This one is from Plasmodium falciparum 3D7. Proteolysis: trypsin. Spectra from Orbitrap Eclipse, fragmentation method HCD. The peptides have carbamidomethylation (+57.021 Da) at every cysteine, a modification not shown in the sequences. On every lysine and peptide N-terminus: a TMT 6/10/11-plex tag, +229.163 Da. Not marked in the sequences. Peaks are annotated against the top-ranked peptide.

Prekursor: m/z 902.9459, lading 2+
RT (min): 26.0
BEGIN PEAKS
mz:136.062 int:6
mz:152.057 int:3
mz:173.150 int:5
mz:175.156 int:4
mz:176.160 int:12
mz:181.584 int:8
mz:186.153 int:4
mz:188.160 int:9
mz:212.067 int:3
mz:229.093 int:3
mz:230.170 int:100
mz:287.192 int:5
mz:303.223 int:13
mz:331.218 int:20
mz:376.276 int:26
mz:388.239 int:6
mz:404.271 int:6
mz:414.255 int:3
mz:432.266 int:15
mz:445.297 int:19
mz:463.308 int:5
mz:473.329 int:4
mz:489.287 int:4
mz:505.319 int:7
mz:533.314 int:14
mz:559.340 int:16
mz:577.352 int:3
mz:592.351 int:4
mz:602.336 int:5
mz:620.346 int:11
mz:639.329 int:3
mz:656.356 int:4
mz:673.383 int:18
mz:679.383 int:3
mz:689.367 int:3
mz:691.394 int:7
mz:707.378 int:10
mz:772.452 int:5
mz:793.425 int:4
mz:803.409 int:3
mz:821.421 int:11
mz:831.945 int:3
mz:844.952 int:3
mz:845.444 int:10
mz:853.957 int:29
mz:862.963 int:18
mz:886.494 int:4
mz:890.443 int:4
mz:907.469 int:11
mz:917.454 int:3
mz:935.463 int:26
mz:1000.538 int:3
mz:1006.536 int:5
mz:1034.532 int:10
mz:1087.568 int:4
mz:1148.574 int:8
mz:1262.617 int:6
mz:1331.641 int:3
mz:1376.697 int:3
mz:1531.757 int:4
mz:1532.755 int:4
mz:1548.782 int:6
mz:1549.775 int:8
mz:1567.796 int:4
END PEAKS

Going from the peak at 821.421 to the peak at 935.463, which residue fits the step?
The gap equals 114.042 and corresponds to asparagine (N), which has a residue mass of 114.043.

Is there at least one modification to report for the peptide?
Yes, namely phosphorylation on S11.

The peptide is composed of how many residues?
Peptide length = 12 residues.

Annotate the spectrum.
376.276 → y1
331.218 → b1
432.266 → b2
533.314 → b3
620.346 → b4
707.378 → b5
821.421 → b6
935.463 → b7
1034.532 → b8
1148.574 → b9
1262.617 → b10
445.297 → y2-H3PO4
559.340 → y3-H3PO4
673.383 → y4-H3PO4
772.452 → y5-H3PO4
886.494 → y6-H3PO4
1000.538 → y7-H3PO4
1087.568 → y8-H3PO4
1376.697 → y11-H3PO4
414.255 → b2-H2O
602.336 → b4-H2O
689.367 → b5-H2O
803.409 → b6-H2O
917.454 → b7-H2O
1331.641 → b11-H3PO4
303.223 → a1
404.271 → a2
505.319 → a3
592.351 → a4
679.383 → a5
793.425 → a6
907.469 → a7
1006.536 → a8
853.957 → parent-H3PO4(2+)
229.093 → NN internal
230.170 → tag ion

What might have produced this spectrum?
TTTSSNNVNNS(ph)K, 99%

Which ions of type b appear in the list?
b1, b2, b3, b4, b5, b6, b7, b8, b9 and b10.

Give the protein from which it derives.
DNA topoisomerase 2 (PF3D7_1433500, Q8ILC8), residues 1266 to 1277.

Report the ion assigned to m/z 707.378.
You are looking at b5 at m/z 707.378, which corresponds to the first 5 residues (TTTSS), charge 1+.

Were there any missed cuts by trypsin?
No missed sites.